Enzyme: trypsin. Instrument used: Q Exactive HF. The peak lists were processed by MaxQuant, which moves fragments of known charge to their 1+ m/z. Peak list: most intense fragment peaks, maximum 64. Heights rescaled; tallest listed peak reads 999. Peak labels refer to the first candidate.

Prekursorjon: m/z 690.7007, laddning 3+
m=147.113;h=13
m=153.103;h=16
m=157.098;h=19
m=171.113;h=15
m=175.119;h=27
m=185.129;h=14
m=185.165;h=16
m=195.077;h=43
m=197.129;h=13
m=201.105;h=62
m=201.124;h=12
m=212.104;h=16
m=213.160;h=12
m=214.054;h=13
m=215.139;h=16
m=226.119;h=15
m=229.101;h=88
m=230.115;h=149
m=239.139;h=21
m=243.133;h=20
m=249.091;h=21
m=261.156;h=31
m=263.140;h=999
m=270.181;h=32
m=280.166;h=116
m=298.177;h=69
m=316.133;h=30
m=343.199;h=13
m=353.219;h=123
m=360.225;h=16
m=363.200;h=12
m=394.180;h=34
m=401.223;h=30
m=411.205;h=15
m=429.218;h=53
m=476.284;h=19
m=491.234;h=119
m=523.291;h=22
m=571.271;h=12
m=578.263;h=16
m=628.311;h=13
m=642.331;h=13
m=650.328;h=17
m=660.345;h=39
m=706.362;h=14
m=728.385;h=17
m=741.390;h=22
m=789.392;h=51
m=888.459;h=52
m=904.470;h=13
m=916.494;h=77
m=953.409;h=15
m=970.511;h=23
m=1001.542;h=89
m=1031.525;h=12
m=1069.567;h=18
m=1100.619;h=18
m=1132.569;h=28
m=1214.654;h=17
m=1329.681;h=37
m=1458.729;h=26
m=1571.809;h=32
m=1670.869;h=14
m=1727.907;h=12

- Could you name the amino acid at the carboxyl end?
  It is lysine (K).

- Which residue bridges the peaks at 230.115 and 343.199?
  Gap of 113.084 observed, consistent with residue mass 113.084 for leucine or isoleucine (L/I).

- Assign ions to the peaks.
  147.113 [y1] | 261.156 [y2] | 360.225 [y3] | 523.291 [y4] | 660.345 [y5] | 789.392 [y6] | 888.459 [y7] | 1001.542 [y8] | 1100.619 [y9] | 1214.654 [y10] | 1329.681 [y11] | 1458.729 [y12] | 1571.809 [y13] | 1670.869 [y14] | 1727.907 [y15] | 230.115 [b2] | 343.199 [b3] | 1069.567 [b10] | 212.104 [b2-H2O] | 270.181 [int. IGV]

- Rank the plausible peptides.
  1. TQIGVLEDNVLVEHYVNK (confidence 99%)

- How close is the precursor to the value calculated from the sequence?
  Taking 690.7004 as the calculated m/z, the error equals +0.5 ppm.

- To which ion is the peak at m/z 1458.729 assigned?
  m/z 1458.729 is assigned as y12, that is, the last 12 residues (EDNVLVEHYVNK), charge 1+.

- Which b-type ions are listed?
  b2, b3 and b10.